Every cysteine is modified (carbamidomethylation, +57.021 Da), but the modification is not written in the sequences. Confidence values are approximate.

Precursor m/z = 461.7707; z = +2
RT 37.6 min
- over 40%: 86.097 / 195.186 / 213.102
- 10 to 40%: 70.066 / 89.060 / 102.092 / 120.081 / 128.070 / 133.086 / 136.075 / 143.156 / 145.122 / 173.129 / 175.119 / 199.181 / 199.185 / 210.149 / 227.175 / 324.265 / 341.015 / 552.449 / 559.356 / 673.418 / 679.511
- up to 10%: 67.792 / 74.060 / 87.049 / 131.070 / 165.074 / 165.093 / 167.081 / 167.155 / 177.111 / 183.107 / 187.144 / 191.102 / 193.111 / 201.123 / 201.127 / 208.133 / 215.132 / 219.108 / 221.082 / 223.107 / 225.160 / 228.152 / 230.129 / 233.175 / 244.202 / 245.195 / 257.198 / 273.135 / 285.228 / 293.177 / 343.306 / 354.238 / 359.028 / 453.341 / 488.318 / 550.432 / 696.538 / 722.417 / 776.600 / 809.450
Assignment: ISYASILR
Posterior probability: 99%
Next best: n/a
Mass error: -1.6 ppm | Explained intensity: 25% | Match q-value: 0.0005 | Protein: Uncharacterized protein (LOC112285952, A0A2K1K6D7) | Location: 253-260 | Residues whose order the peaks leave open: S5-L7
Peak labels: 175.119 is y1, 488.318 is y4, 559.356 is y5, 722.417 is y6, 809.450 is y7, 201.123 is b2, 173.129 is a2, 86.097 is immonium L/I, 136.075 is immonium Y

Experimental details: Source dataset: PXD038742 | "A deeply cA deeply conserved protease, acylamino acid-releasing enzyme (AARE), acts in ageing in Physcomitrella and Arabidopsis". Experimental condition: organism: Physcomitrella patens. The proteins underwent trypsin digestion. The instrument used was Q Exactive.